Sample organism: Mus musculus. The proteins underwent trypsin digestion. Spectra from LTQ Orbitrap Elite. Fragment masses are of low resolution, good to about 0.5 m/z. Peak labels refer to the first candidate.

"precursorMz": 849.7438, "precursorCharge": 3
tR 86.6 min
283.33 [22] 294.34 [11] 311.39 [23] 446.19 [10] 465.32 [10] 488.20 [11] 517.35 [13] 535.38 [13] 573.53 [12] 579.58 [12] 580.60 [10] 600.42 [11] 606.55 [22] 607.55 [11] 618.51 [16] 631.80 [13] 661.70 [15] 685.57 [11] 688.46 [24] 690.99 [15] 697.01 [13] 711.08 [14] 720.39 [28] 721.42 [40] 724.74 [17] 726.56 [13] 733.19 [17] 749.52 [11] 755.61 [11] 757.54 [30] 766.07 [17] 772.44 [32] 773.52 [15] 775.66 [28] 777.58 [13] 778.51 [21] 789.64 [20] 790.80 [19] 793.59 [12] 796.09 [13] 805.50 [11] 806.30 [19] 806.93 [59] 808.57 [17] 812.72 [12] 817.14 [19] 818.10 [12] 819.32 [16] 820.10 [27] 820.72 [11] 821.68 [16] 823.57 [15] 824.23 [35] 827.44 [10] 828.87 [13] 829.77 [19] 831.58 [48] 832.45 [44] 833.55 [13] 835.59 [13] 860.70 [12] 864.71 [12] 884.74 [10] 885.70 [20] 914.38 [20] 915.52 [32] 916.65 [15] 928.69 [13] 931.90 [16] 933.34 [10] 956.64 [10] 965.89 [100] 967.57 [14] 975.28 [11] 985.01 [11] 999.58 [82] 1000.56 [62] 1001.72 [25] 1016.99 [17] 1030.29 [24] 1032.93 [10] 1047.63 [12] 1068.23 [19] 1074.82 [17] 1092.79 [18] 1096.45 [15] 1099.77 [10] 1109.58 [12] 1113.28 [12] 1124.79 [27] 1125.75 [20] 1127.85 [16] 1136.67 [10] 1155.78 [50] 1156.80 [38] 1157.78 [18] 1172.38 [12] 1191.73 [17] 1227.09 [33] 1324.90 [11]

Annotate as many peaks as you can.
294.34 is y2 | 535.38 is y5 | 606.55 is y6 | 721.42 is y7 | 999.58 is y9 | 1155.78 is y11 | 965.89 is y19²⁺ | 1096.45 is y21²⁺ | 1124.79 is y22²⁺ | 517.35 is b5 | 618.51 is b6 | 772.44 is b8 | 661.70 is b13²⁺ | 697.01 is b14²⁺ | 914.38 is b18²⁺ | 1127.85 is b23²⁺ | 600.42 is b6-H2O | 607.55 is y6 iso1 | 773.52 is b8 iso1 | 1000.56 is y9 iso1 | 1156.80 is y11 iso1

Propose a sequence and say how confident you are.
ADIGC(cam)TPGSGKNYAGVFMDAGLAFK
How sure: near certain
Alternative assignments: n/a

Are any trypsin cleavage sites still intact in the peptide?
Number missed: 1, directly after K11.

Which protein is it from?
Complement C3 (C3, P01027), residues 622 to 646.

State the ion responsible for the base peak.
That peak, m/z 965.89, is y19²⁺: the last 19 residues (PGSGKNYAGVFMDAGLAFK), charge 2+.

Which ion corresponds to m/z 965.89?
The ion y19²⁺ accounts for m/z 965.89: the last 19 residues (PGSGKNYAGVFMDAGLAFK), charge 2+.